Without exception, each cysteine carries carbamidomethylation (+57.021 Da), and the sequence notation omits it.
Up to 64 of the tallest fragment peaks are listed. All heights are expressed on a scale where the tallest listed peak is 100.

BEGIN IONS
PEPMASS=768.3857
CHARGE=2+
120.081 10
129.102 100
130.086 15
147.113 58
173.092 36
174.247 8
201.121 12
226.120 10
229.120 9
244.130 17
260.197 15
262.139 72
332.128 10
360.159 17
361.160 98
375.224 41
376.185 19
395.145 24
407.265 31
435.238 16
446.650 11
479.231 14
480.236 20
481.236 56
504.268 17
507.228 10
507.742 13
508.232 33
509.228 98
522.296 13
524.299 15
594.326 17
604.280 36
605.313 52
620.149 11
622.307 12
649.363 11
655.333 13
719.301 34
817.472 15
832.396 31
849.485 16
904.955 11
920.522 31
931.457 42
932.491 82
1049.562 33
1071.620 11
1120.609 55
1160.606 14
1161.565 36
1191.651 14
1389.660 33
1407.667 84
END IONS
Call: KSCDIDLVTEIDK, probability 99%
Modified residues: only the fixed ones
Formula: C64H110N16O25S
Theoretical neutral mass: 1534.7549 Da
Precursor error: +1.3 ppm
Matched intensity: 53%
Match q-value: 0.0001
Residues whose order the peaks leave open: S2-C3, D4-I5
Explained peaks: [(129.102, "y1-H2O+"), (130.086, "y1-NH3+"), (147.113, "y1+"), (229.120, "int(DI)"), (244.130, "y2-H2O+"), (262.139, "y2+"), (360.159, "b6++"), (375.224, "y3+"), (504.268, "y4+"), (507.742, "b9-H2O++"), (508.232, "b9-NH3++"), (604.280, "b5+"), (605.313, "y5+"), (719.301, "b6+"), (817.472, "y7+"), (832.396, "b7+"), (931.457, "b8+"), (932.491, "y8+"), (1160.606, "y10+"), (1161.565, "b10+"), (1389.660, "b12+"), (1407.667, "y12+")]

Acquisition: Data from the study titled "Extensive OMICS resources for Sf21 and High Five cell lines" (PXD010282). Species in the dataset: Spodoptera frugiperda and Trichoplusia ni. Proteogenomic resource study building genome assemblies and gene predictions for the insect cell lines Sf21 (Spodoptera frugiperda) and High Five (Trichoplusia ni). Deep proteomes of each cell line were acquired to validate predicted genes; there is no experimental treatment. Conditions of this sample: strain: High Five; material: cells; extract: tryptic peptides, high pH reversed-phase prefractionated; method: MaxQuant Andromeda peak list, HCD FTMS. The protease here was trypsin. Fragment peaks have been charge-reduced to 1+ wherever their charge could be determined.